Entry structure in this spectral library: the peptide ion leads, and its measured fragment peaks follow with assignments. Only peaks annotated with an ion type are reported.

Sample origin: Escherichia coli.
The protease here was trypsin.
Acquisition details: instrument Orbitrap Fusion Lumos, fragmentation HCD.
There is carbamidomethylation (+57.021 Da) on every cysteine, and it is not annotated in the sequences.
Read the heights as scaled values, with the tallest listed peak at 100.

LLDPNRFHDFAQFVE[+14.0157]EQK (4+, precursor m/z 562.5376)
199.1812;18 [a2] / 227.1762;10 [b2] /
258.1459;5 [y2-NH3] / 275.1726;7 [y2] /
323.6754;11 [y5^2] / 342.2037;3 [b3] /
386.2049;7 [y3-H2O] / 397.2096;7 [y6^2] /
404.2156;8 [y3] / 485.5796;15 [b12^3] /
529.2637;10 [y4-H2O] / 534.6025;6 [b13^3] /
547.2744;92 [y4] / 554.7828;7 [b9^2] /
558.2817;5 [parent-NH3^4] / 558.5317;10 [parent-NH3^4 iso1] /
567.6252;5 [b14^3] / 567.9598;7 [b14^3 iso1] /
628.3173;10 [b10^2] / 635.9818;5 [y15^3] /
636.3161;8 [y15^3 iso1] / 646.3430;38 [y5] /
663.8357;35 [b11^2] / 674.3242;20 [y16^3] /
712.0201;7 [y17^3] / 727.8655;100 [b12^2] /
792.8878;6 [b13-NH3^2] / 793.4116;26 [y6] /
801.3995;62 [b13^2] / 850.9337;9 [b14^2]
How sure: 90%

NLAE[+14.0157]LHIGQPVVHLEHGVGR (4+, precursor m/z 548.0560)
197.1290;5 [int. PV] / 200.1398;36 [a2] /
228.1348;16 [b2] / 232.1410;3 [y2] /
400.5609;4 [y11^3] / 452.7436;4 [y8^2] /
502.2764;8 [y9^2] / 525.2911;3 [y5] /
543.7973;6 [parent-NH3^4] / 544.0519;4 [parent-NH3^4 iso1] /
545.6362;10 [y15^3] / 583.3306;9 [y16^3] /
600.3378;13 [y11^2] / 631.0172;17 [y17^3] /
654.3345;5 [y6] / 654.6960;100 [y18^3] /
675.3450;5 [b6-NH3] / 692.3916;3 [y19^3] /
692.8776;13 [y13^2] / 749.4191;12 [y14^2] /
767.4175;3 [y7]
How sure: 85%